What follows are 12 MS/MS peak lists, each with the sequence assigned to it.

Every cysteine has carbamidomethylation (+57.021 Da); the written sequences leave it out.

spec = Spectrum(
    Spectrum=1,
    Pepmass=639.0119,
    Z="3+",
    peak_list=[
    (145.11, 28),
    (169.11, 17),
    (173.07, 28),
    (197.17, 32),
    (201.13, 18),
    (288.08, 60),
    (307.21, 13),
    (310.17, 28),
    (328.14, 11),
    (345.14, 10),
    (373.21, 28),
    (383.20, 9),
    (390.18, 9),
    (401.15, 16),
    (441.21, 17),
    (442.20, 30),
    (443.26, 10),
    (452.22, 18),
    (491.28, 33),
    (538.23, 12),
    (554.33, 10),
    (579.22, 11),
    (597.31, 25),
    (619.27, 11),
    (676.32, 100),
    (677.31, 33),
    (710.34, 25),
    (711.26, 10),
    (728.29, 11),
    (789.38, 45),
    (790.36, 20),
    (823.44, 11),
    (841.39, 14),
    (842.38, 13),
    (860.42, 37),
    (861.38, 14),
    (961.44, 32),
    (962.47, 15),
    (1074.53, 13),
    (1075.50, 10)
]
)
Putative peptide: TADIPVLMLTALGQTQDK - 99%
Modifications: none
Calculated mass: 1914.0132 Da
Precursor mass error: +0.3 ppm
Bond coverage: 13 of 17
What each peak is: 390.18: y3, 491.28: y4, 619.27: y5, 310.17: y5^2, 676.32: y6, 789.38: y7, 860.42: y8, 961.44: y9, 1074.53: y10, 538.23: y10^2, 173.07: b2, 288.08: b3, 401.15: b4, 597.31: b6, 710.34: b7, 841.39: b8, 383.20: b4-18, 579.22: b6-18, 823.44: b8-18, 145.11: a2, 373.21: a4 or y3-17, 677.31: y6 M+1, 711.26: b7 M+1, 790.36: y7 M+1, 861.38: y8 M+1, 962.47: y9 M+1, 1075.50: y10 M+1

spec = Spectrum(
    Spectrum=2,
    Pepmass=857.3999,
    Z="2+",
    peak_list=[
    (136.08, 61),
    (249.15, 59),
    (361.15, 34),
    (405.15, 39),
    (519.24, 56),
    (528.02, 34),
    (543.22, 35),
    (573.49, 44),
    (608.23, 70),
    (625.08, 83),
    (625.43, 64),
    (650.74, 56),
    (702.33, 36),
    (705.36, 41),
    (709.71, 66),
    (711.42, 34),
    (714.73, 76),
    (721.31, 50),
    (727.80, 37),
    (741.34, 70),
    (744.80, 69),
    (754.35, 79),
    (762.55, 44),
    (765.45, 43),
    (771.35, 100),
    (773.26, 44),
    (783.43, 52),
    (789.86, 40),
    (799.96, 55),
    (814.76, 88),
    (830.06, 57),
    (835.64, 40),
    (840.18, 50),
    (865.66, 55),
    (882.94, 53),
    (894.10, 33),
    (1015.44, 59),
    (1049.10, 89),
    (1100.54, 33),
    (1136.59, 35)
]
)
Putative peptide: YLQQQM[Oxidation]ANIAECTK - 90%
Modifications: oxidation on M6
Calculated mass: 1712.7862 Da
Precursor mass error: -0.6 ppm
Bond coverage: 4 of 13
What each peak is: 608.23: y5, 721.31: y6, 835.64: y7, 405.15: b3, 249.15: a2

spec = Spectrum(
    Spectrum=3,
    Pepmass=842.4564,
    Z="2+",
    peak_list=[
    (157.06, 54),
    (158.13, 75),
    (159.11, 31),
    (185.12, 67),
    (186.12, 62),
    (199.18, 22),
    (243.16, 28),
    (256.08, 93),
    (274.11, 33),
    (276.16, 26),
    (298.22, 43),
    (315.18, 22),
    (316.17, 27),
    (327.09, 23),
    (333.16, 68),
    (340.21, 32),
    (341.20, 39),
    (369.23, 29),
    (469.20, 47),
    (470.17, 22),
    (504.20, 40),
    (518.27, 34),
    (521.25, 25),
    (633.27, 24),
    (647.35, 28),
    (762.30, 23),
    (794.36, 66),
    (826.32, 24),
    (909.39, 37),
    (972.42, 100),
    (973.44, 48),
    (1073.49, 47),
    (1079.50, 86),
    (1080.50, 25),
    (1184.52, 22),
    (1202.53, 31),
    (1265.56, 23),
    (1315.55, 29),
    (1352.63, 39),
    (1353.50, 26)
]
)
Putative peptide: AIALLETPLEELEDK - 99%
Modifications: none
Calculated mass: 1682.8978 Da
Precursor mass error: +0.2 ppm
Bond coverage: 9 of 14
What each peak is: 504.20: y4, 633.27: y5, 762.30: y6, 972.42: y8, 1073.49: y9, 1202.53: y10, 1315.55: y11, 185.12: b2, 256.08: b3, 369.23: b4, 1184.52: y10-18, 157.06: a2, 341.20: a4, 973.44: y8 M+1

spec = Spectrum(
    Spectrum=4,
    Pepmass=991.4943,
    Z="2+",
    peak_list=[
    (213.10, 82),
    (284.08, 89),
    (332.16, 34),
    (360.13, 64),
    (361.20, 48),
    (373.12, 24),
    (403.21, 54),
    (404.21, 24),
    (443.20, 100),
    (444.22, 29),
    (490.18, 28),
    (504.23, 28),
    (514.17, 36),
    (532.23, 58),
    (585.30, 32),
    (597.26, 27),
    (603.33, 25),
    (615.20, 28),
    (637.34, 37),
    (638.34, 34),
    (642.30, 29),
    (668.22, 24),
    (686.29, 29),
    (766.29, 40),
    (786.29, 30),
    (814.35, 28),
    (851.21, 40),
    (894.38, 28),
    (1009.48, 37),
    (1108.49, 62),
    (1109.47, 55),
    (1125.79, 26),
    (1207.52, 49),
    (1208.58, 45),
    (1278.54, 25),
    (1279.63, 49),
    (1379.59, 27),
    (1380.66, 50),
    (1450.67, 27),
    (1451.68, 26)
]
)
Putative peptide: APDFTATAVVDQEFETIK - 99%
Modifications: none
Calculated mass: 1980.9680 Da
Precursor mass error: +3.0 ppm
Bond coverage: 11 of 17
What each peak is: 490.18: y4, 637.34: y5, 766.29: y6, 894.38: y7, 1009.48: y8, 1108.49: y9, 1207.52: y10, 1278.54: y11, 1379.59: y12, 1450.67: y13, 284.08: b3, 532.23: b5, 603.33: b6, 514.17: b5-18, 585.30: b6-18, 686.29: b7-18, 403.21: a4, 504.23: a5, 1208.58: y10 M+1, 1451.68: y13 M+1

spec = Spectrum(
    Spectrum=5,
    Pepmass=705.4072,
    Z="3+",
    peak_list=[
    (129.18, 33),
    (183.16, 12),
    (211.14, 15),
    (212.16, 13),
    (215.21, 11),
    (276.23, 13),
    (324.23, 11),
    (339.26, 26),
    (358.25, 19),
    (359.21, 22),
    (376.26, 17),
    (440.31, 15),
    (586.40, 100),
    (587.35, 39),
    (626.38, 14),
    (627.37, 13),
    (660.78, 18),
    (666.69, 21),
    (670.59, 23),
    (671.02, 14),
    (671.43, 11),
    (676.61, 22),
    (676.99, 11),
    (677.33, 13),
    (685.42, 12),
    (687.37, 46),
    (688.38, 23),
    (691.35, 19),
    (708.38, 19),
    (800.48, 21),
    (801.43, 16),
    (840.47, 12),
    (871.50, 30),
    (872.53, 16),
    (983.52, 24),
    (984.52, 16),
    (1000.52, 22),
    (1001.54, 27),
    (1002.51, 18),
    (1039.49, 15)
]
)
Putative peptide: FKPLLTEATIEALTPIQTK - 99%
Modifications: none
Calculated mass: 2113.2035 Da
Precursor mass error: -1.7 ppm
Bond coverage: 9 of 18
What each peak is: 376.26: y3, 586.40: y5, 687.37: y6, 800.48: y7, 871.50: y8, 1000.52: y9, 708.38: y13^2, 276.23: b2, 1001.54: b9, 129.18: y1-18, 358.25: y3-18, 359.21: y3-17, 983.52: b9-18 or y9-17, 587.35: y5 M+1, 688.38: y6 M+1, 1002.51: b9 M+1

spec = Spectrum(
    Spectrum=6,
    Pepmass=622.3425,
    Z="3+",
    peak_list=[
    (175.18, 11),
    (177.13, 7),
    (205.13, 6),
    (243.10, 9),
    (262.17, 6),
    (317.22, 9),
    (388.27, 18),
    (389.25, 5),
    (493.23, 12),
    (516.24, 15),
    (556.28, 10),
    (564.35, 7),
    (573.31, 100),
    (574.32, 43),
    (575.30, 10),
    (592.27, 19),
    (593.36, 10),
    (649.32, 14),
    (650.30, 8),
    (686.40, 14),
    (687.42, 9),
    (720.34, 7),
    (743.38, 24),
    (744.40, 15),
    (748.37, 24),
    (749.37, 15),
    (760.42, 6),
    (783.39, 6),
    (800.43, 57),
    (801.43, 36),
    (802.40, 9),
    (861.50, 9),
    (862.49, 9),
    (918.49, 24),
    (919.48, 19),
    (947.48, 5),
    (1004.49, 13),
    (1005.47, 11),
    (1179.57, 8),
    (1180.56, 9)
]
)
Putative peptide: NQIHVGVLGFGGLGQAAAR - 99%
Modifications: none
Calculated mass: 1864.0068 Da
Precursor mass error: -0.6 ppm
Bond coverage: 15 of 18
What each peak is: 175.18: y1, 317.22: y3, 388.27: y4, 516.24: y5, 573.31: y6, 686.40: y7, 743.38: y8, 800.43: y9, 947.48: y10, 1004.49: y11, 243.10: b2, 493.23: b4, 592.27: b5, 649.32: b6, 748.37: b7, 861.50: b8, 918.49: b9, 1179.57: b12, 556.28: y6-17, 783.39: y9-17, 564.35: a5, 720.34: a7, 389.25: y4 M+1, 574.32: y6 M+1, 650.30: b6 M+1, 744.40: y8 M+1, 749.37: b7 M+1, 801.43: y9 M+1

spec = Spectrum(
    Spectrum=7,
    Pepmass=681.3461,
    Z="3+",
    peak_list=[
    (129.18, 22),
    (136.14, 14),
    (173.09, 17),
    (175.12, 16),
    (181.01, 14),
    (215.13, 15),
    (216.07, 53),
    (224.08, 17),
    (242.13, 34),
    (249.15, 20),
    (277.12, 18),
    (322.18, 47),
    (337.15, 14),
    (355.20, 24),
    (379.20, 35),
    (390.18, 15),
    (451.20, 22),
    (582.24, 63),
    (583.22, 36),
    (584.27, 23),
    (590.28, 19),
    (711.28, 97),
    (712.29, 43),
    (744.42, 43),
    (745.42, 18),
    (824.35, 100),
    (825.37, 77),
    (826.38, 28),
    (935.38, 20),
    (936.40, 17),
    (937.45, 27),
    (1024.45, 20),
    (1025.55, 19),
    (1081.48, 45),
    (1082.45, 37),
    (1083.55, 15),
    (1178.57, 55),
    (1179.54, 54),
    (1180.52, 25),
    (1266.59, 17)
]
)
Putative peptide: SQYIATLSPGSILEMEFR - 99%
Modifications: none
Calculated mass: 2041.0190 Da
Precursor mass error: -1.3 ppm
Bond coverage: 12 of 17
What each peak is: 175.12: y1, 322.18: y2, 451.20: y3, 582.24: y4, 711.28: y5, 824.35: y6, 937.45: y7, 1024.45: y8, 1081.48: y9, 1178.57: y10, 590.28: y10^2, 216.07: b2, 379.20: b3, 136.14: Imm-Y, 712.29: y5 M+1, 1082.45: y9 M+1

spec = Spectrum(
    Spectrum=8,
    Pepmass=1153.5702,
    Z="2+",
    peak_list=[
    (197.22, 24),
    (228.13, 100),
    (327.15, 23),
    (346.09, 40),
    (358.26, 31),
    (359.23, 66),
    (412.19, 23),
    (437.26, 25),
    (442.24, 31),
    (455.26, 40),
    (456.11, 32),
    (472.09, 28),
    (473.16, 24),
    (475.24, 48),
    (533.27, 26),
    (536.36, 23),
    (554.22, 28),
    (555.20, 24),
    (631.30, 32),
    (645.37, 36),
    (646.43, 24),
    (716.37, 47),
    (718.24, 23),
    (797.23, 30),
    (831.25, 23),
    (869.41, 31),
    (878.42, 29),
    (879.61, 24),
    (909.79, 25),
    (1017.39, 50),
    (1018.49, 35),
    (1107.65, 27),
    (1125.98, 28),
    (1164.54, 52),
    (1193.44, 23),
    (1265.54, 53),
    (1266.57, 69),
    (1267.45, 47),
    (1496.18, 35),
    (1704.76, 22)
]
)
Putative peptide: VQMEPQTQVTFSDVAGIEQAK - 99%
Modifications: none
Calculated mass: 2305.1260 Da
Precursor mass error: -0.1 ppm
Bond coverage: 10 of 20
What each peak is: 346.09: y3, 475.24: y4, 645.37: y6, 716.37: y7, 1017.39: y10, 1164.54: y11, 1265.54: y12, 909.79: y17^2, 228.13: b2, 359.23: b3, 1704.76: y16-17, 797.23: b7-17 or y15^2, 1018.49: y10 M+1

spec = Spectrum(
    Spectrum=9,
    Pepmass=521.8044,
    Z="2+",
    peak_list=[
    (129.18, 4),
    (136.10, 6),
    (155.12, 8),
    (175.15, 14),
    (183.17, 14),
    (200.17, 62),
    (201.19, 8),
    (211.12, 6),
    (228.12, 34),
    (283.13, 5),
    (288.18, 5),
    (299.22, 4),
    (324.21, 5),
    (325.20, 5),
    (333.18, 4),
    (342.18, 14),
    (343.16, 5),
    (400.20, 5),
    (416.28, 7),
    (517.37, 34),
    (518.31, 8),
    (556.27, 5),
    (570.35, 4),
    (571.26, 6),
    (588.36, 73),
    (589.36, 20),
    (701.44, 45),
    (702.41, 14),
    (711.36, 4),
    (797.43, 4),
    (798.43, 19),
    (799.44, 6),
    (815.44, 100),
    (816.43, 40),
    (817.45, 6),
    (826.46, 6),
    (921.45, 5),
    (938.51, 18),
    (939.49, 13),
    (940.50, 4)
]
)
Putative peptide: NLNLATQLR - 99%
Modifications: none
Calculated mass: 1041.5931 Da
Precursor mass error: +1.1 ppm
Bond coverage: 7 of 8
What each peak is: 175.15: y1, 288.18: y2, 416.28: y3, 517.37: y4, 588.36: y5, 701.44: y6, 815.44: y7, 228.12: b2, 342.18: b3, 570.35: y5-18, 571.26: y5-17, 797.43: y7-18, 798.43: y7-17, 211.12: b2-17, 324.21: b3-18, 325.20: b3-17, 200.17: a2, 518.31: y4 M+1, 589.36: y5 M+1, 702.41: y6 M+1, 799.44: y7-17 M+1, 816.43: y7 M+1

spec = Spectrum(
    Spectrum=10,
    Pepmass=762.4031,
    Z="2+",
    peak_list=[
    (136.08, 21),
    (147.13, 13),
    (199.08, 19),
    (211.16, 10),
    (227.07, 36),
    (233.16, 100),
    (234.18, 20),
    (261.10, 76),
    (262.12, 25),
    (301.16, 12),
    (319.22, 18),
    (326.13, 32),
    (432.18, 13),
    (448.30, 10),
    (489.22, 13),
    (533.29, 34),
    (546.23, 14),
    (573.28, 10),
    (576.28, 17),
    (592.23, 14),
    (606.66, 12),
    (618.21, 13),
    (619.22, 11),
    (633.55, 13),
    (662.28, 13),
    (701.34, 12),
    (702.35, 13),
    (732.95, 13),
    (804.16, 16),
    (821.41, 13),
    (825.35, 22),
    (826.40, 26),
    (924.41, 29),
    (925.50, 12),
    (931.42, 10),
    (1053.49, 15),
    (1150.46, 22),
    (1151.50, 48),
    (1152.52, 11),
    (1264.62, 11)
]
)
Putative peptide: IFLPEVYETLDGK - 98%
Modifications: none
Calculated mass: 1522.7919 Da
Precursor mass error: -0.2 ppm
Bond coverage: 10 of 12
What each peak is: 147.13: y1, 319.22: y3, 432.18: y4, 533.29: y5, 662.28: y6, 825.35: y7, 924.41: y8, 1053.49: y9, 1150.46: y10, 576.28: y10^2, 261.10: b2, 301.16: y3-18, 233.16: a2, 136.08: Imm-Y, 925.50: y8 M+1

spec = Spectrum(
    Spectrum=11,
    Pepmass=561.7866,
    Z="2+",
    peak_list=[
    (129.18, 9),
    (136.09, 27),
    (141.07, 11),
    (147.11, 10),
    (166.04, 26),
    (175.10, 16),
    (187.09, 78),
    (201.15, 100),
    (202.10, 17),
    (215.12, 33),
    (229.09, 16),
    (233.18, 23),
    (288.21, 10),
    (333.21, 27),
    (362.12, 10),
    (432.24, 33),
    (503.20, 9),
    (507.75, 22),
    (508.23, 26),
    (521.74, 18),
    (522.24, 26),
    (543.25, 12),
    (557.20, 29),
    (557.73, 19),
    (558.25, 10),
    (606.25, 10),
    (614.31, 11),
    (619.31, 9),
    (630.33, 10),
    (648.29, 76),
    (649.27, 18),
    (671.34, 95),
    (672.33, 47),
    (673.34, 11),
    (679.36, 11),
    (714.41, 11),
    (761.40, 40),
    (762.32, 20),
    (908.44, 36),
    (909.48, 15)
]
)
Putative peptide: DVFLSEVGEK - 99%
Modifications: none
Calculated mass: 1121.5605 Da
Precursor mass error: -1.6 ppm
Bond coverage: 6 of 9
What each peak is: 147.11: y1, 333.21: y3, 432.24: y4, 648.29: y6, 761.40: y7, 908.44: y8, 215.12: b2, 362.12: b3, 129.18: y1-18, 543.25: y5-18, 630.33: y6-18, 187.09: a2, 649.27: y6 M+1, 762.32: y7 M+1, 909.48: y8 M+1

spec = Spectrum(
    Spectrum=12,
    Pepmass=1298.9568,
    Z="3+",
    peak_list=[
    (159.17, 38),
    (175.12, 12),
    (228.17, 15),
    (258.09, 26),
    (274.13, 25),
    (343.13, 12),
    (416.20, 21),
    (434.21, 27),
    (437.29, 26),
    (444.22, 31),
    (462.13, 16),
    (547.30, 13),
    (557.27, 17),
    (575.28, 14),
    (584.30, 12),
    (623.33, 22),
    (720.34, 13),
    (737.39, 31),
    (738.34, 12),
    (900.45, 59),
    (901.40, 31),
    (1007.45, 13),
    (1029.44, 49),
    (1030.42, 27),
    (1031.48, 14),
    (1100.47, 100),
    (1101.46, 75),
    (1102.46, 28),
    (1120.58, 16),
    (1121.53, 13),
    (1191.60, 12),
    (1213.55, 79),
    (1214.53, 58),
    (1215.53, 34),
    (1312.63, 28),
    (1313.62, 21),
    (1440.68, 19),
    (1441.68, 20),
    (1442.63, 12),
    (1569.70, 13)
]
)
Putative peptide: TSSWISCAPISATNHSQAIAELEQVLAEYNGEYVR - 90%
Modifications: only the fixed ones
Calculated mass: 3893.8530 Da
Precursor mass error: -1.1 ppm
Bond coverage: 15 of 34
What each peak is: 175.12: y1, 274.13: y2, 437.29: y3, 623.33: y5, 737.39: y6, 900.45: y7, 1029.44: y8, 1100.47: y9, 1213.55: y10, 1312.63: y11, 1440.68: y12, 1569.70: y13, 462.13: b4, 575.28: b5, 1007.45: b19^2, 720.34: y6-17, 258.09: b3-18, 444.22: b4-18, 557.27: b5-18, 434.21: a4, 547.30: a5, 159.17: Imm-W, 738.34: y6 M+1, 901.40: y7 M+1, 1030.42: y8 M+1, 1101.46: y9 M+1, 1214.53: y10 M+1, 1313.62: y11 M+1, 1441.68: y12 M+1

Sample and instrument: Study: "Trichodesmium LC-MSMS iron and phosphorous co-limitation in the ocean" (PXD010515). The sample is from Trichodesmium erythraeum IMS101. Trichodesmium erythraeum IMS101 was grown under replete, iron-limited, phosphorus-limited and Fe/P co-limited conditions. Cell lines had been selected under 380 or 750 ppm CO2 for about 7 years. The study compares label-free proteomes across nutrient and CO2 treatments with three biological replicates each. Recorded for this sample: strain: IMS101. Proteins were subjected to digestion with trypsin. MS used: Orbitrap Fusion. Fragment masses are of low resolution, good to about 0.5 m/z.